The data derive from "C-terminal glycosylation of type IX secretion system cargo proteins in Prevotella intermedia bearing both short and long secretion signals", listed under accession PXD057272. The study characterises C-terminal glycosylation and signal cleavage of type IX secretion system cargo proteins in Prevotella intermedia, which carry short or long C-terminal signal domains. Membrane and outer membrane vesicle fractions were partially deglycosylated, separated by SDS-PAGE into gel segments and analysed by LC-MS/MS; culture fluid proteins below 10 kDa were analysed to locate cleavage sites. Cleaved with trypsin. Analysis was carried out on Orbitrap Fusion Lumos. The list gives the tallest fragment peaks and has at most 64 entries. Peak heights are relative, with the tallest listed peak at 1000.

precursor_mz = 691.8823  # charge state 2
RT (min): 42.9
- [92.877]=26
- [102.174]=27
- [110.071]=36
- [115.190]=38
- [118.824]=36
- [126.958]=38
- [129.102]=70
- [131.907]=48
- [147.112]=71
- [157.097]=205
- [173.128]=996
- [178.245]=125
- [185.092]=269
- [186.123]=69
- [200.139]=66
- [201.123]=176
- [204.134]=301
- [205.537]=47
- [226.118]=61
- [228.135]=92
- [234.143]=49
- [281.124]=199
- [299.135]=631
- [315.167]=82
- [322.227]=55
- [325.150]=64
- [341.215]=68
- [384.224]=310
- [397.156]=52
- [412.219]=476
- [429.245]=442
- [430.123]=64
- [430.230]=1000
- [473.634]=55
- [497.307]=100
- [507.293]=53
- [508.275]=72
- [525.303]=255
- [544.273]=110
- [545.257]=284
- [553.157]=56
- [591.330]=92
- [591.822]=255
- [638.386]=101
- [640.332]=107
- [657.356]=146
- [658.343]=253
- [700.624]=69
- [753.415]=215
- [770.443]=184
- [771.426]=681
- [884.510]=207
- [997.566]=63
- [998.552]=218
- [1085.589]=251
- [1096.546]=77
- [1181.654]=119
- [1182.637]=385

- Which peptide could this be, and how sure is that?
  SIPSNILLDPQ[Deamidated]GK [90%]

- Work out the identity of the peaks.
  147.11 (y1 +K); 204.13 (y2 +G); 430.23 (y4 +PQ[Deamidated]); 545.26 (y5 +D); 658.34 (y6 +L); 771.43 (y7 +L); 884.51 (y8 +I); 998.55 (y9 +N); 1085.59 (y10 +S); 1182.64 (y11 +P); 591.82 (y11²⁺); 201.12 (b2 +SI); 129.10 (y1-H2O); 186.12 (y2-H2O); 315.17 (y3-H2O); 412.22 (y4-H2O); 640.33 (y6-H2O); 753.42 (y7-H2O); 173.13 (a2); 157.10 (int. PS-CO); 185.09 (int. PS); 200.14 (int. NI-CO); 228.14 (int. NI); 281.12 (int. PSN-H2O); 299.14 (int. PSN); 525.30 (int. PSNIL); 638.39 (int. PSNILL)

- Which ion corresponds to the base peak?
  m/z 430.230 represents y4, namely the last 4 residues (PQGK), charge 1+.